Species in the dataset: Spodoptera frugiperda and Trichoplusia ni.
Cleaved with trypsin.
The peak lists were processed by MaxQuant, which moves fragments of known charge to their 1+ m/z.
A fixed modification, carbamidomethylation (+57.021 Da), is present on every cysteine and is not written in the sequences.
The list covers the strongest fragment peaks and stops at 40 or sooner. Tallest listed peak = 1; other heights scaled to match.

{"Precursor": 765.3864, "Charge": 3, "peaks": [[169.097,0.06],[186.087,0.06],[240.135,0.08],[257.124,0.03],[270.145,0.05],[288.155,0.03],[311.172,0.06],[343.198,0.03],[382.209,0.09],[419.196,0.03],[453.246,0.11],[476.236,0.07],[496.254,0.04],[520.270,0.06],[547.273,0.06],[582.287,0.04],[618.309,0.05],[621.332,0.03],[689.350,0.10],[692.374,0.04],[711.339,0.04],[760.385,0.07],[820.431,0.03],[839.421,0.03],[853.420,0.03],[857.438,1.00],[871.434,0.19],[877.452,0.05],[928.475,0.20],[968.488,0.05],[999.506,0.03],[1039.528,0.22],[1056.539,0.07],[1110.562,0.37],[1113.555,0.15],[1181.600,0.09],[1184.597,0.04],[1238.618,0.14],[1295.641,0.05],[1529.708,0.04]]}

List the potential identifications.
LSSMPVGGAAPAAAGGAAPAAAAAEEK 99%

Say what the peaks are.
169.10 [AP internal], 186.09 [GGA internal], 240.14 [AAP internal], 257.12 [GGAA internal], 270.15 [b3-H2O], 288.16 [b3], 311.17 [PVGG internal], 382.21 [PVGGA internal], 419.20 [b4], 453.25 [PVGGAA internal], 476.24 [y4], 547.27 [y5], 618.31 [y6], 689.35 [y7], 760.39 [y8], 839.42 [y9-H2O], 853.42 [b10-H2O], 857.44 [y9], 871.43 [b10], 928.48 [y10], 968.49 [b11], 999.51 [y11], 1039.53 [b12], 1056.54 [y12], 1110.56 [b13], 1113.56 [y13], 1181.60 [b14], 1184.60 [y14], 1238.62 [b15], 1295.64 [b16]

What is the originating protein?
Large ribosomal subunit protein P2 (LOC113502816, A0A7E5WJL7, Trichoplusia ni), residues 62 to 88.

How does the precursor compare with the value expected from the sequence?
The error is +0.1 ppm relative to the theoretical m/z of 765.3864.

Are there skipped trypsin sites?
Missed sites: 0.